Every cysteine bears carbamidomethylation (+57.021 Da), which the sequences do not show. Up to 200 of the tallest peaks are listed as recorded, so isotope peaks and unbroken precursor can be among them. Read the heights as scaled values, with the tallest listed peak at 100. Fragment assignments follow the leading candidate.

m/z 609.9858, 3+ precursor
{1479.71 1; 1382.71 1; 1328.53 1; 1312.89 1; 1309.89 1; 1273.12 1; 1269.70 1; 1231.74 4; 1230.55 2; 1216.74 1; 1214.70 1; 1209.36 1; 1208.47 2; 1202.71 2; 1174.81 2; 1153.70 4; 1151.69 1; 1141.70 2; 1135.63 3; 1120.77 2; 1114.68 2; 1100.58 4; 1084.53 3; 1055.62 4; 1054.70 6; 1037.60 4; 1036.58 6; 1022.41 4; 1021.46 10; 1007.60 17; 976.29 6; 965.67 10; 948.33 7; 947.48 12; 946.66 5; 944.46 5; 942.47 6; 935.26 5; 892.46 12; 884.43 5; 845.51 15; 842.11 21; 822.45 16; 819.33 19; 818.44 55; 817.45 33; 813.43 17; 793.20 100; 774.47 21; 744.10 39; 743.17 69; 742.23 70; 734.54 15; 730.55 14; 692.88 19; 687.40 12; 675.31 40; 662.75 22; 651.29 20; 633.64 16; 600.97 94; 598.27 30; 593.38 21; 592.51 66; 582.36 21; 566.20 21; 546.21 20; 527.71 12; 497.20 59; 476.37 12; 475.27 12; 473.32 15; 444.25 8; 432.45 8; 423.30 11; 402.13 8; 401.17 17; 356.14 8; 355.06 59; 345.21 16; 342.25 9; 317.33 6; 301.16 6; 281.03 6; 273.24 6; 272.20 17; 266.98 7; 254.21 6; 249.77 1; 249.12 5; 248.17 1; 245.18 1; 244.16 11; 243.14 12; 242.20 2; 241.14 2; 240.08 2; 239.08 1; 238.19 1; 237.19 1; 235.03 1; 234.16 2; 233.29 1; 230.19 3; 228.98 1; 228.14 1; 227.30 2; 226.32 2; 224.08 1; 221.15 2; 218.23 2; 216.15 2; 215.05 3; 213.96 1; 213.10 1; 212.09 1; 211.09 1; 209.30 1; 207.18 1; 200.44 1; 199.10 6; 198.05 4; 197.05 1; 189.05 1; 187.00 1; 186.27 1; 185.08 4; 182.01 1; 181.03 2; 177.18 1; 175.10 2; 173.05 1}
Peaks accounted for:
mz,ion
345.21,y3 +TPK
444.25,y4 +V
675.31,y6 +CA
774.47,y7 +V
845.51,y8 +A
423.30,y8²⁺
944.46,y9 +V
662.75,y13²⁺
243.14,b2 +EL
342.25,b3 +V
813.43,b7
884.43,b8 +A
1153.70,b11 +VAV
692.88,b13²⁺ +CA
742.23,b14²⁺ +V
1036.58,b10-H2O
1135.63,b11-H2O
215.05,a2
527.71,b10²⁺ or y11-H2O²⁺
793.20,b15²⁺ or y15²⁺
1037.60,b10-H2O 13C
Candidates, best first: {"ELVYHNGAVAVCAVTPK": 0.99}
Modified residues: only the fixed ones
Backbone bonds with an ion: 10 of 16
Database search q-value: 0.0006
Protein: ADP-ribose pyrophosphatase (NWMN_1407, A0A0H3K893)
Precursor neutral mass: 1826.936 Da

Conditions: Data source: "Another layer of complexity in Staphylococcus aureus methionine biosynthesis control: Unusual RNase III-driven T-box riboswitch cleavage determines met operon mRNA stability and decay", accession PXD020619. Taxon: Staphylococcus aureus subsp. aureus str. Newman. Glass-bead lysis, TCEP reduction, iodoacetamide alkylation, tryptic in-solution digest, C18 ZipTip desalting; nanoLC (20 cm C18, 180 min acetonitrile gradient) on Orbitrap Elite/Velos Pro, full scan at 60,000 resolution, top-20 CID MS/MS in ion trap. Conditions of this sample: strain: Newman; material: cells; medium: chemically defined medium without methionine; treatment: methionine addition after methionine deprivation; dose: 10 mM methionine. Enzymatic digestion was performed using trypsin. Expect fragment mass errors of up to 0.5 m/z.